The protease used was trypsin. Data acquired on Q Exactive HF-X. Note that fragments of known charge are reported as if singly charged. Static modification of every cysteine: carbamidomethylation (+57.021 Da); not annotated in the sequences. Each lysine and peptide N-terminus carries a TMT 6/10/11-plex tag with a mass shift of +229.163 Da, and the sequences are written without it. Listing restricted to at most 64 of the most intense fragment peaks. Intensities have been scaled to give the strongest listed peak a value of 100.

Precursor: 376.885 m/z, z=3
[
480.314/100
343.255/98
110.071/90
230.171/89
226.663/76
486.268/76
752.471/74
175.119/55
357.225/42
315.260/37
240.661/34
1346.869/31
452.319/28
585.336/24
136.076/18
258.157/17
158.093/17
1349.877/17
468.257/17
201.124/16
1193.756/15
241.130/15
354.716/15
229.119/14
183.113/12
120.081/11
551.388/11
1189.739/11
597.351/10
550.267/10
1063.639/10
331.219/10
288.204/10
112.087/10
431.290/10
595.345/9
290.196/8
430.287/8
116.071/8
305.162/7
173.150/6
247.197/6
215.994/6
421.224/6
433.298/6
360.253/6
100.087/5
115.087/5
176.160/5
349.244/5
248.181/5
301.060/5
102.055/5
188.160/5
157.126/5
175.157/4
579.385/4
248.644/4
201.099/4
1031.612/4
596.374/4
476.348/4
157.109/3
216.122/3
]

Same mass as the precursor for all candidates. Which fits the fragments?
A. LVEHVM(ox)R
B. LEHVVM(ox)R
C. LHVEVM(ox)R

Choose C, LHVEVM(ox)R.

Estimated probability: 90%
Peak labels:
E immonium 102.06
H immonium 110.07
R-NH3 immonium 112.09
y1-H2O 157.11
y1-NH3 158.09
y1 175.12
cleaved tag 230.17
b2++ 240.66
y2-CH4SO 258.16
b3++ 290.20
a1 315.26
b1 343.26
b4++ 354.72
y3-CH4SO 357.23
y3 421.22
a2 452.32
b2 480.31
y4-CH4SO 486.27
y4 550.27
a3 551.39
b3 579.39
y5-CH4SO 585.34